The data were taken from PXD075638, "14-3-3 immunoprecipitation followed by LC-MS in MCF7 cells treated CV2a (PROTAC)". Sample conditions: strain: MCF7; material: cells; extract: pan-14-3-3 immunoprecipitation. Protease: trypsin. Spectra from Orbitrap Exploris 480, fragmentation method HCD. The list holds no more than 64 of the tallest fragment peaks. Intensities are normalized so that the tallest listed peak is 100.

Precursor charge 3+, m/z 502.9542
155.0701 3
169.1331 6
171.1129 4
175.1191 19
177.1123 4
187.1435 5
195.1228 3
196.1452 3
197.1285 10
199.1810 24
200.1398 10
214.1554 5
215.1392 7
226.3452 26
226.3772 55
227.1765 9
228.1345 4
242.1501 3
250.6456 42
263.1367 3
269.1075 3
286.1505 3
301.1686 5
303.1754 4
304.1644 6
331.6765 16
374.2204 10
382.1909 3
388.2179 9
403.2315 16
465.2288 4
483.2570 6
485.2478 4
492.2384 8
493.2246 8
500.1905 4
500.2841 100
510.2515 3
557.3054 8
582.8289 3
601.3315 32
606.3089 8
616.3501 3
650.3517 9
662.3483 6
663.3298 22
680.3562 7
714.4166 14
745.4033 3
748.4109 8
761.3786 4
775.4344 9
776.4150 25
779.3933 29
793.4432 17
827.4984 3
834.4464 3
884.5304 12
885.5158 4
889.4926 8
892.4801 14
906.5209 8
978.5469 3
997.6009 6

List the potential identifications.
  QLMHLGLLTPVER 99%

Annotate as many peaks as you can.
internal-PV-CO = 169.13, internal-LG = 171.11, y1 = 175.12, internal-LT-CO = 187.14, internal-PV = 197.13, internal-LL-CO = 199.18, a2 = 214.16, internal-LT = 215.14, internal-LL = 227.18, b2 = 242.15, y4^2 = 250.65, internal-MH = 269.11, y2-H2O = 286.15, y5^2 = 301.17, y2 = 304.16, b6-H2O^2 = 331.68, internal-LMH = 382.19, b7-H2O^2 = 388.22, y3 = 403.23, y4-NH3 = 483.26, b4-H2O = 492.24, b4-NH3 = 493.22, y4 = 500.28, b4 = 510.25, y5 = 601.33, b5-NH3 = 606.31, b6-H2O = 662.35, b6-NH3 = 663.33, b6 = 680.36, y6 = 714.42, b7-H2O = 775.43, b7-NH3 = 776.42, b7 = 793.44, y7 = 827.50, y8 = 884.53, b8-NH3 = 889.49, b8 = 906.52, y9 = 997.60

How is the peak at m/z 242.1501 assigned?
At m/z 242.1501: b2, corresponding to the first 2 residues (QL), charge 1+.